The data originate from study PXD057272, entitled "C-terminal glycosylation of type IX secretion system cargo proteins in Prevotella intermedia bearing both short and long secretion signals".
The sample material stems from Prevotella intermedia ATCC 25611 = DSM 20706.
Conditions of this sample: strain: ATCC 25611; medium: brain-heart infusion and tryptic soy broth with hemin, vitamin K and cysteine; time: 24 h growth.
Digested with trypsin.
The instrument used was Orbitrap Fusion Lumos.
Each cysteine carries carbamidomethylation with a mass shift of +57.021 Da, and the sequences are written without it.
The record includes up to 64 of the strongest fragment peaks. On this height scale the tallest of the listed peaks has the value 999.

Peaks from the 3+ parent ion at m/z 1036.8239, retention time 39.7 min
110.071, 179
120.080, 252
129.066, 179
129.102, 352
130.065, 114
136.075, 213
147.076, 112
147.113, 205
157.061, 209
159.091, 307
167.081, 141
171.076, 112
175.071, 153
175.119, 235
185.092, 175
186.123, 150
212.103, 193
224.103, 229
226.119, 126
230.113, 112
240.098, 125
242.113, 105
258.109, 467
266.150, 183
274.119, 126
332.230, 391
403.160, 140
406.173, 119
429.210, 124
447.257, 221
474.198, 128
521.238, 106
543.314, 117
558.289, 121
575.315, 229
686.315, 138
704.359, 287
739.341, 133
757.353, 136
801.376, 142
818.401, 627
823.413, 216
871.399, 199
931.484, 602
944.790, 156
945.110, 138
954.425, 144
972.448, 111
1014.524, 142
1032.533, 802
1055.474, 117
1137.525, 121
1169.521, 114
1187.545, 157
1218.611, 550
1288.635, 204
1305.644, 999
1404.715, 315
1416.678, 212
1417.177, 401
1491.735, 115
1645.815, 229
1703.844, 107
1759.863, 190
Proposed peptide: SSTPSVNGTFANATGAPGSVSWTLNEQDGKK [highly likely, 90%]
PTMs: none
Intensity explained: 68%
Protein: DUF5689 domain-containing protein (CTM59_01155, A0A2M8TLH5)
Position in protein: 208-238
Precursor neutral mass: 3107.450 Da
Order not shown by the fragments: T3-A16, P17-G18, G29-K30
Fragment ions:
110.071, 179 "none"
120.080, 252 "F immonium"
129.066, 179 "int(GA)"
129.102, 352 "y(1)-H2O"
130.065, 114 "none"
136.075, 213 "none"
147.076, 112 "a(2)"
147.113, 205 "y(1)"
157.061, 209 "b(2)-H2O"
159.091, 307 "W immonium"
167.081, 141 "int(PS-H2O)"
171.076, 112 "none"
175.071, 153 "b(2)"
175.119, 235 "none"
185.092, 175 "int(PS)"
186.123, 150 "int(GK)"
212.103, 193 "int(ATG-H2O)"
224.103, 229 "int(PGS-H2O)"
226.119, 126 "int(GAP)"
230.113, 112 "int(ATG)"
240.098, 125 "none"
242.113, 105 "int(PGS)"
258.109, 467 "b(3)-H2O"
266.150, 183 "none"
274.119, 126 "int(SW)"
332.230, 391 "y(3)"
403.160, 140 "none"
406.173, 119 "none"
429.210, 124 "int(QDGK)"
447.257, 221 "y(4)"
474.198, 128 "none"
521.238, 106 "none"
543.314, 117 "none"
558.289, 121 "y(5)-NH3"
575.315, 229 "y(5)"
686.315, 138 "none"
704.359, 287 "y(6)"
739.341, 133 "none"
757.353, 136 "none"
801.376, 142 "y(7)-NH3"
818.401, 627 "y(7)"
823.413, 216 "y(15)^2"
871.399, 199 "none"
931.484, 602 "y(8)"
944.790, 156 "none"
945.110, 138 "none"
954.425, 144 "none"
972.448, 111 "none"
1014.524, 142 "y(9)-H2O"
1032.533, 802 "y(9)"
1055.474, 117 "none"
1137.525, 121 "none"
1169.521, 114 "none"
1187.545, 157 "none"
1218.611, 550 "y(10)"
1288.635, 204 "none"
1305.644, 999 "y(11)"
1404.715, 315 "y(12)"
1416.678, 212 "none"
1417.177, 401 "none"
1491.735, 115 "y(13)"
1645.815, 229 "y(15)"
1703.844, 107 "none"
1759.863, 190 "none"